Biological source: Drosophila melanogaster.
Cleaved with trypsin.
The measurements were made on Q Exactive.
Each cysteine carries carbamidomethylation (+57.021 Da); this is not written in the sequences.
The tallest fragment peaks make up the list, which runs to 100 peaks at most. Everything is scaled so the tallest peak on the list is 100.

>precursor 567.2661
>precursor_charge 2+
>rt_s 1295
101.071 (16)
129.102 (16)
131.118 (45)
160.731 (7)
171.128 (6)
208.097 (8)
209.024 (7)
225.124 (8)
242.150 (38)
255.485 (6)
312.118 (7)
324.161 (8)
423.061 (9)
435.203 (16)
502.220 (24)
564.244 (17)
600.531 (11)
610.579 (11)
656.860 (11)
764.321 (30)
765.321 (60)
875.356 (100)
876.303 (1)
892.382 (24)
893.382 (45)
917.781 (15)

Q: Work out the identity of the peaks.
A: 435.20: y3 +CQK, 564.24: y4 +E, 764.32: y6 +AE, 892.38: y7 +Q, 242.15: b2 +LQ, 129.10: y1-H2O, 875.36: y7-NH3, 225.12: b2-NH3, 101.07: imm. Q

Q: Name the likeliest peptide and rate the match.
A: LQQAEECQK
Match confidence: confident
Also possible: none

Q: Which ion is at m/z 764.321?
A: The ion observed at m/z 764.321 is y6. It represents the last 6 residues (AEECQK), charge 1+.